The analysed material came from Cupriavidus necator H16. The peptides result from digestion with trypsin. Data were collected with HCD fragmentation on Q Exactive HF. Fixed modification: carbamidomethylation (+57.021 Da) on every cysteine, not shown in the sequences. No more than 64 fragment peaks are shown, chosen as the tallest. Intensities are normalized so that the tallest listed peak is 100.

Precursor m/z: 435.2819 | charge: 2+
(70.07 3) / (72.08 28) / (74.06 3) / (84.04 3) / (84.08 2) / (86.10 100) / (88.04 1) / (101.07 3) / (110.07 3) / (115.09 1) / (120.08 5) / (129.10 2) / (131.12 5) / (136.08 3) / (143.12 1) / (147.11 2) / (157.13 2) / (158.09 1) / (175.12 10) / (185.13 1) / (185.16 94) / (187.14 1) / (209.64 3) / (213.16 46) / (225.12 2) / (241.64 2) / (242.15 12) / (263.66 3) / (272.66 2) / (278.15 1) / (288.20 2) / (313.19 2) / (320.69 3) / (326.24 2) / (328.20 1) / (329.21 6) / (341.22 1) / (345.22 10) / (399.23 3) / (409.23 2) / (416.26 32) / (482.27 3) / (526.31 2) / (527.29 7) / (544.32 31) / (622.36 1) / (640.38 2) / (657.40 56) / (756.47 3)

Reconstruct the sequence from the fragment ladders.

The precursor ion (m/z 435.2819, charge 2+) has a neutral mass of 868.549 Da.

y ladder, read from the C-terminal end, beginning with water plus a proton (19.018):
y1 175.12: +156.10 = R
y2 288.20: +113.08 = L/I
y3 345.22: +57.02 = G
y4 416.26: +71.04 = A
y5 544.32: +128.06 = Q
y6 657.40: +113.08 = L/I
y7 756.47: +99.07 = V
From the last y ion up to MH+: 113.09 = L/I

b series, N-terminal residue first, counted from a proton (1.007):
b2 213.16: +212.15 = perhaps L/I + V (order unknown)
b3 326.24: +113.08 = L/I

Answer: the peptide is LVLQAGLR, with calculated mass 868.549 Da. The steps do not tell L from I, so the letters chosen there are not shown by the ladders.

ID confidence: 99%
Assigned peaks:
72.08	V immonium
84.04	Q-NH3 immonium
86.10	L/I immonium
101.07	Q immonium
158.09	y(1)-NH3
175.12	y(1)
185.16	a(2)
213.16	b(2)
242.15	int. LQ
272.66	y(5)^2
288.20	y(2)
313.19	int. LQA
320.69	y(6)-NH3^2
326.24	b(3)
328.20	y(3)-NH3
329.21	y(6)^2
341.22	int. VLQ
345.22	y(3)
399.23	y(4)-NH3
416.26	y(4)
527.29	y(5)-NH3
544.32	y(5)
640.38	y(6)-NH3
657.40	y(6)
756.47	y(7)